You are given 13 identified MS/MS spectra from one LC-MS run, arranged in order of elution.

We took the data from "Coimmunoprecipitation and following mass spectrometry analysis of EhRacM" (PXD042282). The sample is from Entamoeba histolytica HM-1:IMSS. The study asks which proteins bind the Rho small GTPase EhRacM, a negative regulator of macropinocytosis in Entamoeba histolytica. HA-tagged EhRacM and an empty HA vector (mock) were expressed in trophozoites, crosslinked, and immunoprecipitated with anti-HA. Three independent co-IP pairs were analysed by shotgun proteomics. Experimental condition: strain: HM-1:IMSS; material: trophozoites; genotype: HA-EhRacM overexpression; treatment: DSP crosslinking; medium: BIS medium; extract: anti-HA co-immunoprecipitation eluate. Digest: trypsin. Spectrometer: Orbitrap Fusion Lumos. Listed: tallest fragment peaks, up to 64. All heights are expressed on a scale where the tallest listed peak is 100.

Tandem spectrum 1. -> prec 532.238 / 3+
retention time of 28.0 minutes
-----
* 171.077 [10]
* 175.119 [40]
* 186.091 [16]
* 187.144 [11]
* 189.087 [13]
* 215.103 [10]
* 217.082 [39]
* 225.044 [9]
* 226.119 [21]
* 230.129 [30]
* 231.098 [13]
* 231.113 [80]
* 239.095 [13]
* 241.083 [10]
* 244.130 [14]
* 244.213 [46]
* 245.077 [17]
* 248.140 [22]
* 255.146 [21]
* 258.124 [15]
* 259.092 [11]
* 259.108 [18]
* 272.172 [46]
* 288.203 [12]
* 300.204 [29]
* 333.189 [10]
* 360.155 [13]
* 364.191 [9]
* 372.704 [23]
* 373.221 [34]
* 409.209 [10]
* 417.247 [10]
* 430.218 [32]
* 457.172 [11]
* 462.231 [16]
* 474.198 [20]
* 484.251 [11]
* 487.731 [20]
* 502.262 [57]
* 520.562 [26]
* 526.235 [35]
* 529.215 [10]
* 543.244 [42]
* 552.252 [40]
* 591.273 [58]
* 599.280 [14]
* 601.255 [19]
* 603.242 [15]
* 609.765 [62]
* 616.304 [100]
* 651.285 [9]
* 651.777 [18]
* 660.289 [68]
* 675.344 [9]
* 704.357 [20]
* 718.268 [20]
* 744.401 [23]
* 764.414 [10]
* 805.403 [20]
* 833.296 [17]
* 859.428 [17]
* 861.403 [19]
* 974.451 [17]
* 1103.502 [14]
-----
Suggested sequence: QFTDEDDKNETPR
Conf.: confident
Modifications: none; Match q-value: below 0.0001; Observed mass: 1593.692 Da
Labelled peaks: {"y1": 175.119, "internal TD-CO": 189.087, "internal TD": 217.082, "internal ET": 231.098, "internal DK": 244.130, "internal DE": 245.077, "a2": 248.140, "y2-NH3": 255.146, "b2-H2O": 258.124, "b2-NH3": 259.108, "y2": 272.172, "b3-NH3": 360.155, "y6-NH3++": 364.191, "y6++": 372.704, "y3": 373.221, "y7++": 430.218, "b4-H2O": 474.198, "y4-H2O": 484.251, "y8++": 487.731, "y4": 502.262, "precursor-H2O+++": 526.235, "y9-H2O++": 543.244, "y9++": 552.252, "y5-NH3": 599.280, "y10-NH3++": 601.255, "b5-H2O": 603.242, "y10++": 609.765, "y5": 616.304, "y11-H2O++": 651.285, "y11-NH3++": 651.777, "y11++": 660.289, "b6-H2O": 718.268, "y6": 744.401, "b7-H2O": 833.296, "y7": 859.428, "y8": 974.451, "y9": 1103.502}
Apparently also in the isolation window: EETIEEASR, 2+, precursor 532.25. Ions: b2 259.092, y3 333.189, y4 462.231, y5 591.273, y6 704.357, y7 805.403

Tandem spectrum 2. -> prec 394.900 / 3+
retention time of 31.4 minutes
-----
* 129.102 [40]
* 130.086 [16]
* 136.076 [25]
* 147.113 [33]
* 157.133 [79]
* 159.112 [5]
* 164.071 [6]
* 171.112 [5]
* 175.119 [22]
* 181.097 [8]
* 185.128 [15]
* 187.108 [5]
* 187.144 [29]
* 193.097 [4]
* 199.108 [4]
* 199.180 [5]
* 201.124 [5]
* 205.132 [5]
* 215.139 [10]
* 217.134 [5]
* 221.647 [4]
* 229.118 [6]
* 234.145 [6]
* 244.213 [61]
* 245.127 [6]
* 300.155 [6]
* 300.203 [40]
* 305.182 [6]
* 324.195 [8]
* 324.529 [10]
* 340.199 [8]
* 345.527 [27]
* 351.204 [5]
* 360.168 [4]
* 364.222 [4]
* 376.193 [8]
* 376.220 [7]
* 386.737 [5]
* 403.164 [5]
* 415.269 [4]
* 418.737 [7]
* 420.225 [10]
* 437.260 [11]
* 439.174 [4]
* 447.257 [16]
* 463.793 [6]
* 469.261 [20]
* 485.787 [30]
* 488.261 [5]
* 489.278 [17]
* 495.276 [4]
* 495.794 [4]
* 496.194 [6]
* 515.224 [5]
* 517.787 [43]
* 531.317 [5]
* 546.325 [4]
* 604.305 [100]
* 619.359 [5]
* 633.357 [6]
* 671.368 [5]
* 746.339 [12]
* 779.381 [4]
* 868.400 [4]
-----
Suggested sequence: NKPPISVAAASK
Conf.: fairly confident
Modifications: none; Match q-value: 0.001; From protein: proteasome endopeptidase complex (EHI_011870, C4LTI2); Location: 108-119; Observed mass: 1181.678 Da
Labelled peaks: {"y1-H2O": 129.102, "y1-NH3": 130.086, "y1": 147.113, "y2": 234.145, "y3": 305.182, "b3": 340.199, "y4": 376.220, "b4-NH3": 420.225, "y5": 447.257, "y6": 546.325, "b6-H2O": 619.359, "y7": 633.357}

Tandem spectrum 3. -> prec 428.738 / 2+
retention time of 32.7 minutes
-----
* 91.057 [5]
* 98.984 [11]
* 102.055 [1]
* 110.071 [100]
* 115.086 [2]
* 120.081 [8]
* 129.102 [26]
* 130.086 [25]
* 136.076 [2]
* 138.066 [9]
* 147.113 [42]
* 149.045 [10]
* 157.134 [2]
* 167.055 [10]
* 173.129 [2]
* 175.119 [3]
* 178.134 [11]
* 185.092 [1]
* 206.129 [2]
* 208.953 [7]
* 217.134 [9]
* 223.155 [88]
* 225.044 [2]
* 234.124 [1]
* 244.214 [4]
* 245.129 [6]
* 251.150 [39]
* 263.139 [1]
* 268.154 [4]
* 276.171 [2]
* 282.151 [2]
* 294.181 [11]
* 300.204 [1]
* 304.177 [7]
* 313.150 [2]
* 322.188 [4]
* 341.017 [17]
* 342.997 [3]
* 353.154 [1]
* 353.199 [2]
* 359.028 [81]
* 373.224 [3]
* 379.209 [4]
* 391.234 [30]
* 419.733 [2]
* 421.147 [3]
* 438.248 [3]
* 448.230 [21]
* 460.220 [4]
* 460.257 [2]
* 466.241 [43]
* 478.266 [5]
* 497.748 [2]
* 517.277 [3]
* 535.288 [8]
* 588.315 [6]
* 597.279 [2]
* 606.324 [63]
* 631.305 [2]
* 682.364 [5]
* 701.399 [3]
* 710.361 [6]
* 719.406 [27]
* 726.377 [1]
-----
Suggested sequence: HIAGSPFK
Conf.: confident
Modifications: none; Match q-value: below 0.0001; From protein: Filamin 2, putative (EHI_104630, C4LZ72); Location: 846-853; Observed mass: 855.461 Da
Labelled peaks: {"imm. H": 110.071, "imm. F": 120.081, "y1-H2O": 129.102, "y1-NH3": 130.086, "y1": 147.113, "internal SP": 185.092, "internal PF-CO": 217.134, "a2": 223.155, "internal PF": 245.129, "b2": 251.150, "y2-H2O": 276.171, "b6++": 282.151, "y2": 294.181, "b3-H2O": 304.177, "internal AGSP": 313.150, "b3": 322.188, "y3-H2O": 373.224, "b4": 379.209, "y3": 391.234, "precursor-H2O++": 419.733, "a5": 438.248, "b5-H2O": 448.230, "y4-H2O": 460.257, "b5": 466.241, "y4": 478.266, "y5-H2O": 517.277, "y5": 535.288, "y6-H2O": 588.315, "y6": 606.324, "a7": 682.364, "y7-H2O": 701.399, "b7": 710.361, "y7": 719.406}

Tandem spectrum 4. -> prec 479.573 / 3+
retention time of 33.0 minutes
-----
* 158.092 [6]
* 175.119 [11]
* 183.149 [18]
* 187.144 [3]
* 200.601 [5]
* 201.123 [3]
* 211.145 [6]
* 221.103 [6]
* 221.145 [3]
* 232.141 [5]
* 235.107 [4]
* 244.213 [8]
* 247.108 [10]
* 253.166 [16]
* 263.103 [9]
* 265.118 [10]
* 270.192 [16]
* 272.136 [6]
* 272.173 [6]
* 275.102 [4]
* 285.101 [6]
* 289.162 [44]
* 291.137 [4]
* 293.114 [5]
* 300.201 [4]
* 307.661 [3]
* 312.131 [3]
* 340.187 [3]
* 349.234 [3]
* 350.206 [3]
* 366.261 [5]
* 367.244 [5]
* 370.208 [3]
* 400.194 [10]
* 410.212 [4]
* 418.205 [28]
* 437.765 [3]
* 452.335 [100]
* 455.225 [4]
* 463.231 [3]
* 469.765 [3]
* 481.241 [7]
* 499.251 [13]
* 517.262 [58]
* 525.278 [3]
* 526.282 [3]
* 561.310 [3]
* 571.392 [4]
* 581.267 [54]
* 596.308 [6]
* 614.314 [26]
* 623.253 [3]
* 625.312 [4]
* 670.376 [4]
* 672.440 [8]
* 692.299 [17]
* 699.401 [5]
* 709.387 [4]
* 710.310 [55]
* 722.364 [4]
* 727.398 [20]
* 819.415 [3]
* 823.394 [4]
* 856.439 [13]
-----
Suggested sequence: KGTTEPIEYEGGR
Conf.: confident
Modifications: none; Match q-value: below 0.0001; From protein: protein disulfide-isomerase (EHI_071590, C4MB38); Location: 130-142; Observed mass: 1435.697 Da
Labelled peaks: {"y1-NH3": 158.092, "y1": 175.119, "internal PI-CO": 183.149, "y4-H2O++": 200.601, "internal PI": 211.145, "y2": 232.141, "internal EY-CO": 265.118, "y3-NH3": 272.136, "internal EY-H2O": 275.102, "y3": 289.162, "y5++": 291.137, "internal EY": 293.114, "b6++": 307.661, "internal EPI": 340.187, "b4-H2O": 370.208, "y4-H2O": 400.194, "y4": 418.205, "b5-H2O": 499.251, "b5": 517.262, "y5": 581.267, "b6-H2O": 596.308, "b6": 614.314, "y6-H2O": 692.299, "a7": 699.401, "b7-H2O": 709.387, "y6": 710.310, "b7": 727.398, "y7": 823.394, "b8": 856.439}

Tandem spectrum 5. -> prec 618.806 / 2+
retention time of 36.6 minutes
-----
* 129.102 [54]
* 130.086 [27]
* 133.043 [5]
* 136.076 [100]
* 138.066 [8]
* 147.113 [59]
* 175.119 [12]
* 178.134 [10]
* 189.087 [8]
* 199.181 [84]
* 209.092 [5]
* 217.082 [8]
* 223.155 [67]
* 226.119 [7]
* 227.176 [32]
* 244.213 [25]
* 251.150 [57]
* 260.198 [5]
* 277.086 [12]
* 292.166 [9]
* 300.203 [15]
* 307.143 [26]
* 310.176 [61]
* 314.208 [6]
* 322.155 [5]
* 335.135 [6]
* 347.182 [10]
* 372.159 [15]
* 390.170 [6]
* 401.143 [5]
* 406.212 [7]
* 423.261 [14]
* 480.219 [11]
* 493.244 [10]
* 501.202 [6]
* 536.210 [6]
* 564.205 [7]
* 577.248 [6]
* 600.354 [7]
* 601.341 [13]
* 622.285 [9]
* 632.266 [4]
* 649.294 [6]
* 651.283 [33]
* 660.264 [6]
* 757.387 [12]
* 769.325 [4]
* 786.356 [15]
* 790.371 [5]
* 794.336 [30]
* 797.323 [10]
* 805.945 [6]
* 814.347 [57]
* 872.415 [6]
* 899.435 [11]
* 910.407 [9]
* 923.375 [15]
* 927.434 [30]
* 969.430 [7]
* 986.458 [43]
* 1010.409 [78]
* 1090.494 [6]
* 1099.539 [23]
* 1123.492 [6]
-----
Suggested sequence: HLNDNGYIYK
Conf.: confident
Modifications: none; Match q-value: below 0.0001; From protein: methionine--tRNA ligase (EHI_079860, C4M2K7); Location: 122-131; Observed mass: 1235.597 Da
Labelled peaks: {"y1-H2O": 129.102, "y1-NH3": 130.086, "imm. Y": 136.076, "y1": 147.113, "a2": 223.155, "b2": 251.150, "y2-H2O": 292.166, "y2": 310.176, "internal NGY": 335.135, "b3-H2O": 347.182, "internal NDNG": 401.143, "y3": 423.261, "b4": 480.219, "b6": 651.283, "y6": 757.387, "a7": 786.356, "b7-NH3": 797.323, "b7": 814.347, "y7": 872.415, "a8": 899.435, "b8-NH3": 910.407, "b8": 927.434, "y8-NH3": 969.430, "y8": 986.458, "b9": 1090.494, "y9": 1099.539}

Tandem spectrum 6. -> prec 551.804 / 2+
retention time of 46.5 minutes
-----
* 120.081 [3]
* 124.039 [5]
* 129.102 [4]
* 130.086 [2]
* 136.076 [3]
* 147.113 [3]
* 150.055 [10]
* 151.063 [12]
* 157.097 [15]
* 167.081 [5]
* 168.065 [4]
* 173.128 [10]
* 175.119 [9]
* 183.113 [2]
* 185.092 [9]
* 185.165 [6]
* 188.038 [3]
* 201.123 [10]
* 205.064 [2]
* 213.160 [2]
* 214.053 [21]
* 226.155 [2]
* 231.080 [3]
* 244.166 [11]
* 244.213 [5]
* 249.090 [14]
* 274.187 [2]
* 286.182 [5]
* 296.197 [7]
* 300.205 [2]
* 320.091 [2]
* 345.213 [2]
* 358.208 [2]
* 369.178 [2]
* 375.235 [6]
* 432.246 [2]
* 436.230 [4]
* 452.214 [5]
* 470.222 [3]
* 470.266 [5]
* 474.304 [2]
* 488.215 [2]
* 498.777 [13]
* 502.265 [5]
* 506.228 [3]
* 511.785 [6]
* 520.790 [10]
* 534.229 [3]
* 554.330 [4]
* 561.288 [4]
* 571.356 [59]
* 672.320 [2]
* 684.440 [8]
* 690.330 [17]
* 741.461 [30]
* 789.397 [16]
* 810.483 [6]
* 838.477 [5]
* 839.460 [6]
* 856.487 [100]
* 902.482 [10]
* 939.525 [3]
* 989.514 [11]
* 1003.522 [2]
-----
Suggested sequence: LSLVEESTPK
Conf.: confident
Modifications: none; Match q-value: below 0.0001; From protein: Alpha-1,4 glucan phosphorylase (EHI_138380, C4M3I0); Location: 454-463; Observed mass: 1101.593 Da
Labelled peaks: {"y1-H2O": 129.102, "y1-NH3": 130.086, "y1": 147.113, "a2": 173.128, "b2-H2O": 183.113, "b2": 201.123, "y2-H2O": 226.155, "y2": 244.166, "b3-H2O": 296.197, "y3": 345.213, "y4": 432.246, "y5": 561.288, "y6-H2O": 672.320, "y6": 690.330, "y7": 789.397, "y8": 902.482, "y9": 989.514}

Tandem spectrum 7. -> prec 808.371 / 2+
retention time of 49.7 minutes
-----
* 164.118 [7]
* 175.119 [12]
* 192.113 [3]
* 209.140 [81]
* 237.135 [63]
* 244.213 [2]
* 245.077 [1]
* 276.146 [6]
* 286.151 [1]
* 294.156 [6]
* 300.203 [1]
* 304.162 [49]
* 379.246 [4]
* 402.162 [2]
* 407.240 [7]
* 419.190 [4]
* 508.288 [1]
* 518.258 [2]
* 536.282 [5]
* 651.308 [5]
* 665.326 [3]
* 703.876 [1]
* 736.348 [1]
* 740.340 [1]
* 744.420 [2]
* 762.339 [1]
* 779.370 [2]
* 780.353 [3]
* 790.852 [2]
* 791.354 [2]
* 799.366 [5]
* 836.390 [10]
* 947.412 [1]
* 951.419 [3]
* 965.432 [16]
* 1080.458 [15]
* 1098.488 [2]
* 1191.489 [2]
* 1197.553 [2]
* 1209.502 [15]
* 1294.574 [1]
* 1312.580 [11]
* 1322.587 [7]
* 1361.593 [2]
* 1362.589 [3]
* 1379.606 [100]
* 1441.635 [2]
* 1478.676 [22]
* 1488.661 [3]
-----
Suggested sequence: HVGLEDEGNFVDER
Conf.: confident
Modifications: none; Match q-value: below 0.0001; From protein: Uncharacterized protein (EHI_160980, C4M2R6); Location: 127-140; Observed mass: 1614.727 Da
Labelled peaks: {"y1": 175.119, "a2": 209.140, "b2": 237.135, "internal ED": 245.077, "b3-H2O": 276.146, "y2-H2O": 286.151, "b3": 294.156, "y2": 304.162, "a4": 379.246, "y3-NH3": 402.162, "b4": 407.240, "y3": 419.190, "a5": 508.288, "y4": 518.258, "b5": 536.282, "b6": 651.308, "y5": 665.326, "b7-H2O": 762.339, "y6": 779.370, "b7": 780.353, "precursor-H2O++": 799.366, "y7": 836.390, "b9": 951.419, "y8": 965.432, "y9": 1080.458, "b10": 1098.488, "y10-H2O": 1191.489, "b11": 1197.553, "y10": 1209.502, "b12-H2O": 1294.574, "b12": 1312.580, "y11": 1322.587, "y12-H2O": 1361.593, "y12-NH3": 1362.589, "y12": 1379.606, "b13": 1441.635, "y13": 1478.676}

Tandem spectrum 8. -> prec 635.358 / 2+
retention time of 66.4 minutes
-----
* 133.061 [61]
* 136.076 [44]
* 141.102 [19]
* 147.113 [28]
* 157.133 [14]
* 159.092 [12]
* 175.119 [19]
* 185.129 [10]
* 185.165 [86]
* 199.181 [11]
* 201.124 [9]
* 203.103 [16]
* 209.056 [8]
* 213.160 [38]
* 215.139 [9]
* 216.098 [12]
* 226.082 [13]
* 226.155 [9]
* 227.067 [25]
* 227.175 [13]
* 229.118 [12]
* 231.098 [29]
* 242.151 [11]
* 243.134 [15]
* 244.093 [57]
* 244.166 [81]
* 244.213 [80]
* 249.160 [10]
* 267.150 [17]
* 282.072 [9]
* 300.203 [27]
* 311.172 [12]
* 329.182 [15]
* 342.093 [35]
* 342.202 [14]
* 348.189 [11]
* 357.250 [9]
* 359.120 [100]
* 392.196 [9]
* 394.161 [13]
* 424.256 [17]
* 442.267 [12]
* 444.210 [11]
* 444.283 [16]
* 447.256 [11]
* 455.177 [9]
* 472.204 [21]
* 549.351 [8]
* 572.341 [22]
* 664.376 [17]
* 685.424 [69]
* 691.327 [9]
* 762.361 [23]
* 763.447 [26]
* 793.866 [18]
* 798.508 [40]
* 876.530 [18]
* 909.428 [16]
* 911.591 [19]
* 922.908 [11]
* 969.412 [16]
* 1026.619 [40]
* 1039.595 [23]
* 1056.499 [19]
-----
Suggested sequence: DQDLIIQSLPK
Conf.: confident
Modifications: none; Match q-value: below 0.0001; From protein: UDP-glucose:glycoprotein glucosyltransferase, putative (EHI_015280, C4M0W6); Location: 823-833; Observed mass: 1268.701 Da
Labelled peaks: {"y1": 147.113, "a2": 216.098, "b2-H2O": 226.082, "y2-H2O": 226.155, "b2-NH3": 227.067, "b2": 244.093, "y2": 244.166, "internal IQS-H2O": 311.172, "internal IQS": 329.182, "b3-NH3": 342.093, "internal DLI": 342.202, "y3": 357.250, "b3": 359.120, "internal IIQS": 442.267, "a4": 444.210, "y4": 444.283, "b4-NH3": 455.177, "b4": 472.204, "y5": 572.341, "y6": 685.424, "y7": 798.508, "y8": 911.591, "y9": 1026.619}

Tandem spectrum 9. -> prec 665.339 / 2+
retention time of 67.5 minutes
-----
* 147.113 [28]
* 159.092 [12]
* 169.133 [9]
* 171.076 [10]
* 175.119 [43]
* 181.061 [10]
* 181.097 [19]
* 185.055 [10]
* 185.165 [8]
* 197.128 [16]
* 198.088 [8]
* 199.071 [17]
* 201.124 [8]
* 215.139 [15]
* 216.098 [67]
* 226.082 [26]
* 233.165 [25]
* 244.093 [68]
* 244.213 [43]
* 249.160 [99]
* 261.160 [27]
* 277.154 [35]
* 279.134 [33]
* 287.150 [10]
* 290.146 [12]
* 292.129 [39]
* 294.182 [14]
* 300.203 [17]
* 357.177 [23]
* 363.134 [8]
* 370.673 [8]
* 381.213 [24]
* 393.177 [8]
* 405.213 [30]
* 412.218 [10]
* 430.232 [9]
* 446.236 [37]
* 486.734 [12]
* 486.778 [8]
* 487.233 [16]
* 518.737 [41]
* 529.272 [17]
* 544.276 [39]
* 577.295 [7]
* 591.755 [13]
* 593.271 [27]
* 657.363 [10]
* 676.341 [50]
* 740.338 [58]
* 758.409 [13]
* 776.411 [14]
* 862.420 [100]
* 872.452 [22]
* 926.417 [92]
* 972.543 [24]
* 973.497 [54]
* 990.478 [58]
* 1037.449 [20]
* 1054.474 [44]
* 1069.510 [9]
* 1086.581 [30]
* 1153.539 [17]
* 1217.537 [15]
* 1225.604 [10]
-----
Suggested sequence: NELTNTIYSFK
Conf.: confident
Modifications: none; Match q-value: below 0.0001; From protein: Uncharacterized protein (EHI_092360, C4LUZ9); Location: 2395-2405; Observed mass: 1328.663 Da
Labelled peaks: {"y1": 147.113, "a2": 216.098, "b2-H2O": 226.082, "b2": 244.093, "y2-NH3": 277.154, "y2": 294.182, "b3": 357.177, "y3": 381.213, "internal LTNT": 430.232, "y4": 544.276, "y5": 657.363, "y6": 758.409, "y7": 872.452, "y8": 973.497, "y9": 1086.581}
Apparently also in the isolation window: IYQWFM(ox)GVDR, 2+, precursor 665.82. Ions: y1 175.119, y2 290.146, b3 405.213, y4 446.236, y5 593.271, y6 740.338, y7 926.417, y8 1054.474, y9 1217.537

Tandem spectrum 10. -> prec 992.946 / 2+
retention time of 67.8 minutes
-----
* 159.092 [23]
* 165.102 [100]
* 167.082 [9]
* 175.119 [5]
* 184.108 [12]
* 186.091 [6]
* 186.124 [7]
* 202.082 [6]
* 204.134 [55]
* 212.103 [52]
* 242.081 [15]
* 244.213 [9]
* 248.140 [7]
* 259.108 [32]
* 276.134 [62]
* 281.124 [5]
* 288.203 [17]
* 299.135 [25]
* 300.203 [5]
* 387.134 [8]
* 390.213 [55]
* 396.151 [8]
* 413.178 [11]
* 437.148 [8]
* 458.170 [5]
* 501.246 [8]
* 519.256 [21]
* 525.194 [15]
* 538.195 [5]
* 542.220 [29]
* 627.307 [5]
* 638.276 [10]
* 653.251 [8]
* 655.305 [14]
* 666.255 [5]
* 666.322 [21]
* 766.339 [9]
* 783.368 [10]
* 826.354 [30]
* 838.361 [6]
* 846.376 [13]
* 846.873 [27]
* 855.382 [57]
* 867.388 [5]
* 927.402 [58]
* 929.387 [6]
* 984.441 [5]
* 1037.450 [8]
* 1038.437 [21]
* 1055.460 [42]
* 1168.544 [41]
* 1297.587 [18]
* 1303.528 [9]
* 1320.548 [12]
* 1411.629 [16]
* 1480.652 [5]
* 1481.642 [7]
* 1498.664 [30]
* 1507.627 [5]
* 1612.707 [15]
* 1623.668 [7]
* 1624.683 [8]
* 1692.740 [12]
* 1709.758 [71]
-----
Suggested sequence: FQPNSNELQTC(cam)FEWGK
Conf.: confident
Modifications: carbamidomethylation on C11; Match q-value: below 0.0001; From protein: Type A flavoprotein, putative (EHI_096710, B1N2F9); Location: 383-398; Observed mass: 1983.877 Da
Labelled peaks: {"imm. W": 159.092, "internal PN-CO": 184.108, "y2-H2O": 186.124, "internal NS": 202.082, "y2": 204.134, "internal PN": 212.103, "a2": 248.140, "b2-NH3": 259.108, "b2": 276.134, "internal PNS-H2O": 281.124, "internal PNS": 299.135, "y3": 390.213, "internal PNSN": 413.178, "internal C(cam)FE": 437.148, "y4-H2O": 501.246, "y4": 519.256, "internal TC(cam)FE": 538.195, "internal PNSNE": 542.220, "internal PNSNEL": 655.305, "y5": 666.322, "y6": 826.354, "y14-H2O++": 846.376, "y14-NH3++": 846.873, "y14++": 855.382, "y7": 927.402, "precursor-NH3++": 984.441, "y8-H2O": 1037.450, "y8-NH3": 1038.437, "y8": 1055.460, "y9": 1168.544, "y10": 1297.587, "y11": 1411.629, "y12-H2O": 1480.652, "y12-NH3": 1481.642, "y12": 1498.664, "y13": 1612.707, "y14-NH3": 1692.740, "y14": 1709.758}

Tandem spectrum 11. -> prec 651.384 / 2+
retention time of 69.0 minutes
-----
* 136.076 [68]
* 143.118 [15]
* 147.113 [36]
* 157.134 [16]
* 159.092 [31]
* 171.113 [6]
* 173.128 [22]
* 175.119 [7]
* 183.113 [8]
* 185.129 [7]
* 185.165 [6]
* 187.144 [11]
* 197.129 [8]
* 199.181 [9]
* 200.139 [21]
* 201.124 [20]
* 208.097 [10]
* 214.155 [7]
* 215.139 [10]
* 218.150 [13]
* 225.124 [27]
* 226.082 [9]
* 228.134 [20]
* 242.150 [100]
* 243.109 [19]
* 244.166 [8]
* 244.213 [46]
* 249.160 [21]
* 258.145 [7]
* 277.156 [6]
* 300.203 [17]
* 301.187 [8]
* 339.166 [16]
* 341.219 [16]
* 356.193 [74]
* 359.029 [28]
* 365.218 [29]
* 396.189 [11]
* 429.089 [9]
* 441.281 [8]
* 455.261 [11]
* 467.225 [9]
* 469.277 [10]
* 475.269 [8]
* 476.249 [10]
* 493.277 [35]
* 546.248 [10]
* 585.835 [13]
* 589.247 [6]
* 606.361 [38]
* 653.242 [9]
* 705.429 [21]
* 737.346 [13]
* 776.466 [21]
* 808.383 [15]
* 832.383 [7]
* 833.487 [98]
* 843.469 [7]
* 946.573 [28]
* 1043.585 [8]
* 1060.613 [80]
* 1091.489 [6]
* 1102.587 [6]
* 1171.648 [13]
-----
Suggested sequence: IQNLGAVIQFAK
Conf.: confident
Modifications: none; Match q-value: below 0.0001; From protein: Cortexillin, putative (EHI_191900, C4M741); Location: 77-88; Observed mass: 1300.753 Da
Labelled peaks: {"internal LG-CO": 143.118, "y1": 147.113, "internal LG": 171.113, "y2-H2O": 200.139, "y2-NH3": 201.124, "a2": 214.155, "y2": 218.150, "b2-NH3": 225.124, "internal NL": 228.134, "b2": 242.150, "internal QN": 243.109, "b3-NH3": 339.166, "internal VIQ": 341.219, "b3": 356.193, "y3": 365.218, "a4": 441.281, "b4": 469.277, "y4-H2O": 475.269, "y4-NH3": 476.249, "y4": 493.277, "y5": 606.361, "y6": 705.429, "y7": 776.466, "y8": 833.487, "y9": 946.573, "y10-NH3": 1043.585, "y10": 1060.613, "y11-NH3": 1171.648}

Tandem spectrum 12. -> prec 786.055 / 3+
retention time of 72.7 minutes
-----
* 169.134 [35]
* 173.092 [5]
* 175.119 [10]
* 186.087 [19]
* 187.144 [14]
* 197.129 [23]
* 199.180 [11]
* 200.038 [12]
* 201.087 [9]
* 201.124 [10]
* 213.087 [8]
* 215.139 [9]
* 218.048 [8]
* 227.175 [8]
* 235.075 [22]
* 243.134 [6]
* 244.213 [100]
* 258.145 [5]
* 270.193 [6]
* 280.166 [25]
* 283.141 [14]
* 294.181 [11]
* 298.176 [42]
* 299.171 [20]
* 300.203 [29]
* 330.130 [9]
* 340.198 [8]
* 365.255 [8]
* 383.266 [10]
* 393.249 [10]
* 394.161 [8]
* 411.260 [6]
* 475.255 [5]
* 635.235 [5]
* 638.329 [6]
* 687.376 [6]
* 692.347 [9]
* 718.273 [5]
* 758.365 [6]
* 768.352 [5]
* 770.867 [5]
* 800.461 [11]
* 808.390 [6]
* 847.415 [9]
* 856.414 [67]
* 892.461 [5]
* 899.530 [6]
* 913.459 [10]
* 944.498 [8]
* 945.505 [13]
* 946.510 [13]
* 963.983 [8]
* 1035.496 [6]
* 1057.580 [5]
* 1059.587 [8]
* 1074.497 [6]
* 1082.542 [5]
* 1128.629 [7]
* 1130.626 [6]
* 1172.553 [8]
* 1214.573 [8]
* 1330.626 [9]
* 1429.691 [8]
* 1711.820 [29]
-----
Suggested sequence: SM(ox)PVTIPGQVGTHSFYGTWFK
Conf.: fairly confident
Modifications: oxidation on M2; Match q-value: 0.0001; From protein: Uncharacterized protein (EHI_164800, C4M1X3); Location: 191-211; Observed mass: 2355.143 Da
Labelled peaks: {"b2": 235.075, "internal VGT": 258.145, "internal PVT-H2O": 280.166, "internal PGQ": 283.141, "y2": 294.181, "internal PVT": 298.176, "internal PVTI": 411.260, "y5": 638.329, "y13-NH3++": 770.867, "y15-H2O++": 847.415, "y15++": 856.414, "y8": 1035.496, "y9": 1172.553, "y11": 1330.626, "y12": 1429.691, "y15": 1711.820}
Apparently also in the isolation window: AEELTQVLIDNGIR, 2+, precursor 785.92. Ions: y1 175.119, b2 201.087, b3 330.130, y6 687.376, y7 800.461, y8 899.530

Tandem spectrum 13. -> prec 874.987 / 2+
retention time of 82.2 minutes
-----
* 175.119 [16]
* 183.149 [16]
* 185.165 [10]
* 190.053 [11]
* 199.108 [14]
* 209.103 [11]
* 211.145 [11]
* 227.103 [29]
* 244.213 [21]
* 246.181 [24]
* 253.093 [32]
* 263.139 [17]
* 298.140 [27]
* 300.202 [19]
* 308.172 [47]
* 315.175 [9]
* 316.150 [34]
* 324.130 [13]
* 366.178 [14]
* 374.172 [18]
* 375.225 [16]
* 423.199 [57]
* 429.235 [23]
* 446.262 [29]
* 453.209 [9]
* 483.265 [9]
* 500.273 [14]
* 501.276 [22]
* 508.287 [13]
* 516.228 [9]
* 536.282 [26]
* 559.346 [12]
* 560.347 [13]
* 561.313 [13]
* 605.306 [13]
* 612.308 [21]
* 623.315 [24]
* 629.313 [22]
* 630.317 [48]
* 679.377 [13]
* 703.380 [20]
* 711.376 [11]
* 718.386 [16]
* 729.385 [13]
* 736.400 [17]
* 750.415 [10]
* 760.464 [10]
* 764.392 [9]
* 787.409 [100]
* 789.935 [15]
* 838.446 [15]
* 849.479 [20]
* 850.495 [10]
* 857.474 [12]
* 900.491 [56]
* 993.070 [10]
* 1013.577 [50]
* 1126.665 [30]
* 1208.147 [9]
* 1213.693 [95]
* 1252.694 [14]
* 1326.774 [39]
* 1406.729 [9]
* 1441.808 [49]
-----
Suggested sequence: VAHDISLLIPEIWSR
Conf.: confident
Modifications: none; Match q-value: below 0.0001; From protein: PPi-type phosphoenolpyruvate carboxykinase 1 (PEPCK1, C4LY96); Location: 920-934; Observed mass: 1747.959 Da
Labelled peaks: {"y1": 175.119, "internal IP-CO": 183.149, "internal PE-CO": 199.108, "internal AH": 209.103, "internal IP": 211.145, "internal PE": 227.103, "internal HD": 253.093, "internal DIS-H2O": 298.140, "b3": 308.172, "internal DIS": 316.150, "internal AHD": 324.130, "internal HDI": 366.178, "b4": 423.199, "internal DISL": 429.235, "internal HDIS": 453.209, "a5": 508.287, "b5": 536.282, "y4": 561.313, "b6-H2O": 605.306, "b6": 623.315, "b7-H2O": 718.386, "b7": 736.400, "y6": 787.409, "y13++": 789.935, "b8": 849.479, "y7": 900.491, "y8": 1013.577, "y9": 1126.665, "y10": 1213.693, "y11": 1326.774, "y12": 1441.808}